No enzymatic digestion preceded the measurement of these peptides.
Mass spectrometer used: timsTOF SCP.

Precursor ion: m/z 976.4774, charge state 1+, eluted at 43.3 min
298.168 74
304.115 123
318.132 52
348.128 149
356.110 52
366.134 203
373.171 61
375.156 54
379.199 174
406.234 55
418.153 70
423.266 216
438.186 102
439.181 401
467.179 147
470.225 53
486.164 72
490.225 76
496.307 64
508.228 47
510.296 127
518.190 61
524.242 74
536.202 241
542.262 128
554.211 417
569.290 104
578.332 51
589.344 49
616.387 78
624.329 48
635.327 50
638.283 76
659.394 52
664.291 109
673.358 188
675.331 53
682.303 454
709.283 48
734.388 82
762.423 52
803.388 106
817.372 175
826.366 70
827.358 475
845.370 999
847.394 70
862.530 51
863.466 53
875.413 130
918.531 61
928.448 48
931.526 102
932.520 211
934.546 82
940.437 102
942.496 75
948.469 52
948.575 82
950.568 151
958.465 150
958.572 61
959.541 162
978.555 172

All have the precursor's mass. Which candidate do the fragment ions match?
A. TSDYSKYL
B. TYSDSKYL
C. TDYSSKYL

Answer A: TSDYSKYL.

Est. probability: 99%
Fragment annotation: 423.266 y3 +KYL, 510.296 y4 +S, 673.358 y5 +Y, 875.413 y7 +SD, 304.115 b3 +TSD, 467.179 b4 +Y, 554.211 b5 +S, 682.303 b6 +K, 845.370 b7 +Y, 536.202 b5-H2O, 664.291 b6-H2O, 827.358 b7-H2O, 439.181 a4, 817.372 a7, 366.134 SDY internal, 379.199 YSK internal, 542.262 YSKY internal